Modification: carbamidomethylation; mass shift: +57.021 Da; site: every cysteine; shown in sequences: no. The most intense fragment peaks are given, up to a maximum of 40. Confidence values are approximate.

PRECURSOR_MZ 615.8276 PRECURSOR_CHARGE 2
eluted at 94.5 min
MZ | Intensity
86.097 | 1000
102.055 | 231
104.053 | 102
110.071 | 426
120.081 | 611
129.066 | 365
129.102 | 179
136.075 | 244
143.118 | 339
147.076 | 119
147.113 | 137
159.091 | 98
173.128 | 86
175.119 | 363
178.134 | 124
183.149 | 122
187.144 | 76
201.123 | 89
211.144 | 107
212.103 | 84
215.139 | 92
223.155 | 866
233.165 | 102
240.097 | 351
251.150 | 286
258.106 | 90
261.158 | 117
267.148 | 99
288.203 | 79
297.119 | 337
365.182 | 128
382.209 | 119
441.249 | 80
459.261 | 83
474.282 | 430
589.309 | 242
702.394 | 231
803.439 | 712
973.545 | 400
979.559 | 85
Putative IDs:
#1 EQGITLDWIR (0.99)
Mods: none
Formula: C55H87N15O17
Theoretical neutral mass: 1229.6404 Da
Precursor error: +0.2 ppm
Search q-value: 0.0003
Precursor neutral mass: 1229.641 Da
Residues the ladder does not order: E1-Q2, G3-I4
Marked peaks: 86.10 -> L/I immonium | 102.06 -> a1 | 159.09 -> W immonium | 175.12 -> y1 | 187.14 -> int IT-28 | 215.14 -> int IT | 240.10 -> b2-18 | 258.11 -> b2 | 288.20 -> y2 | 297.12 -> b3-18 | 474.28 -> y3 | 589.31 -> y4 | 702.39 -> y5 | 803.44 -> y6 | 973.55 -> y8

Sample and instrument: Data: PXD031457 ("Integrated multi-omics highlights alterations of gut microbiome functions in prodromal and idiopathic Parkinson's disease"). Recorded for this sample: organism: human gut metagenome; material: feces. The protease used was trypsin. Spectra were acquired on Q Exactive HF.